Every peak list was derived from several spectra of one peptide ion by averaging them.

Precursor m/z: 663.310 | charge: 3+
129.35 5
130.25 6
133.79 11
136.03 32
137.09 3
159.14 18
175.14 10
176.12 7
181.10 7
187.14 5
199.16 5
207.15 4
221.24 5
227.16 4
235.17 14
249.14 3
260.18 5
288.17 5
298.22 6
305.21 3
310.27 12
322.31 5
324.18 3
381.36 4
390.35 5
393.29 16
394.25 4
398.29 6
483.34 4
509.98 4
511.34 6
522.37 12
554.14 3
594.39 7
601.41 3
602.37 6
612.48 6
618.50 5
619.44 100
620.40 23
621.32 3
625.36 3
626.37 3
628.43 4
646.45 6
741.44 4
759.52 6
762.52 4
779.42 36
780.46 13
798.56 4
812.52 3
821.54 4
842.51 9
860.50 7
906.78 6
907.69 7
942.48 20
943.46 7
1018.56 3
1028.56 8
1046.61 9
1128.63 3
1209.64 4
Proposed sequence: FTPHYITWYC(+57.02)PEAFR (high, 99%)
Molecular formula: C96H126N22O23S
Cleavages seen: 12 of 14
Identified fragments:
m/z 136.03: immonium Y
m/z 159.14: immonium W
m/z 175.14: y1
m/z 221.24: a2
m/z 249.14: b2
m/z 305.21: y2-NH3
m/z 310.27: y5^2
m/z 322.31: y2
m/z 390.35: y6^2
m/z 393.29: y3
m/z 394.25: y3 iso1
m/z 483.34: b4
m/z 522.37: y4
m/z 601.41: y5-H2O
m/z 602.37: y5-NH3
m/z 619.44: y5
m/z 620.40: y5 iso1
m/z 628.43: b5-H2O
m/z 646.45: b5
m/z 741.44: b6-H2O
m/z 759.52: b6
m/z 779.42: y6
m/z 780.46: y6 iso1
m/z 798.56: b12^2
m/z 842.51: b7-H2O
m/z 860.50: b7
m/z 907.69: b14^2
m/z 942.48: y7
m/z 943.46: y7 iso1
m/z 1028.56: b8-H2O
m/z 1046.61: b8
m/z 1128.63: y8
m/z 1209.64: b9

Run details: The sample was prepared from Zea mays. Fragmentation by HCD. Low-resolution MS/MS; allow 0.5 m/z on fragment masses.